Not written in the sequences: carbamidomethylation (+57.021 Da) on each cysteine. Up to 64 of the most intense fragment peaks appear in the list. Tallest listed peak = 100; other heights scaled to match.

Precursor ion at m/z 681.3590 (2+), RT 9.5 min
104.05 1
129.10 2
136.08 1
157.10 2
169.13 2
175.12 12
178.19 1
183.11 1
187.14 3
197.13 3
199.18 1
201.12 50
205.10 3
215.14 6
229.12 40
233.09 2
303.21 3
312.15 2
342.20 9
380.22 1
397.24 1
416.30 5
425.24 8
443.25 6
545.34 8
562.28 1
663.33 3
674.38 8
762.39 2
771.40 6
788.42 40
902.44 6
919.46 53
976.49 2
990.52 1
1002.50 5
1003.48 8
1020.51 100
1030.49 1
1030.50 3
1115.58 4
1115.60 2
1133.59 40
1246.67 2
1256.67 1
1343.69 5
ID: DLLTMNEELKR
Probability: 0.99
Also possible: none in contention
Elemental formula: C57H100N16O20S; Calculated monoisotopic mass: 1360.7021 Da; Precursor error: +1.0 ppm; Share of listed intensity explained: 91%; Bonds covered: 10 of 10; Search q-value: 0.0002; Precursor neutral mass: 1360.703 Da; Residues the ladder does not order: none
Ions assigned:
m/z 1020.51: y8
m/z 919.46: y7
m/z 201.12: a2
m/z 229.12: b2
m/z 788.42: y6
m/z 1133.59: y9
m/z 175.12: y1
m/z 342.20: b3
m/z 545.34: y4
m/z 1003.48: y8-NH3
m/z 674.38: y5
m/z 425.24: b4-H2O
m/z 215.14: internal-LT
m/z 443.25: b4
m/z 771.40: y6-NH3
m/z 902.44: y7-NH3
m/z 1002.50: y8-H2O
m/z 416.30: y3
m/z 303.21: y2
m/z 205.10: internal-TM-CO
m/z 187.14: internal-LT-CO
m/z 197.13: internal-LT-H2O
m/z 1246.67: y10
m/z 233.09: internal-TM
m/z 104.05: imm(M)

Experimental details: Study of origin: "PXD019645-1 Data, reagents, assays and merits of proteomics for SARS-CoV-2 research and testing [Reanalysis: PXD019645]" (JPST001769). Proteolytic enzyme: trypsin. Acquisition was done on Orbitrap Fusion Lumos.